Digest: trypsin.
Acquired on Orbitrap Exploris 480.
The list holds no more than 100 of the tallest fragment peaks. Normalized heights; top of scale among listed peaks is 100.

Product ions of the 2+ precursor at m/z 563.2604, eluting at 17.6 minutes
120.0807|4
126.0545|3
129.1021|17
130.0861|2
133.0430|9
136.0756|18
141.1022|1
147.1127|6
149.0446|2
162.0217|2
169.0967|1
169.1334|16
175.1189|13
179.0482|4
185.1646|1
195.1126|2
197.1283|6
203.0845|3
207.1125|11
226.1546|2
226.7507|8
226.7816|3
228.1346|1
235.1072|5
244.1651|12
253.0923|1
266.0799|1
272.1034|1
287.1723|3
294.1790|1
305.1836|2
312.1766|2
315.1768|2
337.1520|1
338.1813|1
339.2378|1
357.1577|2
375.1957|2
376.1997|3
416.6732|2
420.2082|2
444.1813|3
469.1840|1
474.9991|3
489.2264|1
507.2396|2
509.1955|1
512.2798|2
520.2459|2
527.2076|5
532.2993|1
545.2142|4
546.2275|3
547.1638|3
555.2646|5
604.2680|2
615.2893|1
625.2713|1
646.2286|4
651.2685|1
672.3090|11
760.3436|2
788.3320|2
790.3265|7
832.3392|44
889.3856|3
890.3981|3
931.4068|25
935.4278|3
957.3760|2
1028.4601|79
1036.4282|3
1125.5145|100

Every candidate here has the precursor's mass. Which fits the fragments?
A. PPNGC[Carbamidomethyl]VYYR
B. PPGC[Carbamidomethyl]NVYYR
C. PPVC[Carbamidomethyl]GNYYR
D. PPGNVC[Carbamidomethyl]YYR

Pick C, PPVC[Carbamidomethyl]GNYYR.

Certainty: 99%
What each peak is:
y1: 175.1189
y2: 338.1813
y4: 615.2893
y5: 672.3090
y6: 832.3392
y6(2+): 416.6732
y7: 931.4068
y8: 1028.4601
b2: 195.1126
b3: 294.1790
b6: 625.2713
b7: 788.3320
a7: 760.3436
precursor: 1125.5145
internal PVC[Carbamidomethyl]: 357.1577
imm. C(cam): 133.0430
imm. Y: 136.0756